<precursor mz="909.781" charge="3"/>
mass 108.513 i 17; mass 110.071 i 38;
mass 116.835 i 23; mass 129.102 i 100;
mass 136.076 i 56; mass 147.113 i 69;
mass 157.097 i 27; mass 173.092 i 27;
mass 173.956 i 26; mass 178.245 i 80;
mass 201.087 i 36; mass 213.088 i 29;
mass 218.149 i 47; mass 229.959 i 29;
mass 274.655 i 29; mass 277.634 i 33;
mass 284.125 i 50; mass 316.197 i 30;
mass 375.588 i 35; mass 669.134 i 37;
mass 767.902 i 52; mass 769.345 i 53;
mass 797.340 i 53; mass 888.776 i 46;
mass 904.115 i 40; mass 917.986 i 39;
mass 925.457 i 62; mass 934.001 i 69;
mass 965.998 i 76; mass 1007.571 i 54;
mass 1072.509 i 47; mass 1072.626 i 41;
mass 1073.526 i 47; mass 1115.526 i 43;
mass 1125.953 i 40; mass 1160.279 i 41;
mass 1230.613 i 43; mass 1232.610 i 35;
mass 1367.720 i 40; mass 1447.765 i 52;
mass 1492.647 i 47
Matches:
- EATTDAAHPEGISPDVELM(ox)RPYIAK (90%)
Calculated mass: 2726.3221 Da | Backbone bonds with an ion: 8 of 24 | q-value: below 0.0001
Labelled peaks: [(147.113, "y1"), (218.149, "y2"), (1007.571, "y8"), (1447.765, "y12"), (767.902, "y13 2+"), (965.998, "y17 2+"), (201.087, "b2"), (797.340, "b8"), (1492.647, "b15"), (129.102, "y1-H2O"), (934.001, "y17-CH4SO 2+"), (284.125, "b3-H2O"), (173.092, "a2"), (769.345, "a8"), (110.071, "Imm-H"), (136.076, "Imm-Y")]

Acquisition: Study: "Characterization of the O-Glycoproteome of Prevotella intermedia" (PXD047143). The sample was obtained from Prevotella intermedia ATCC 25611 = DSM 20706. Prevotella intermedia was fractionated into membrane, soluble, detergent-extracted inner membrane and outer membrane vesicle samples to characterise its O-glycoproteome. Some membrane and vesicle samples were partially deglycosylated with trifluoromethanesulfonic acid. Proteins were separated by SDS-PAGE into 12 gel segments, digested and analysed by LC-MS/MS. Experimental condition: strain: ATCC 25611. The proteins underwent trypsin digestion. The instrument in this experiment was Orbitrap Fusion Lumos.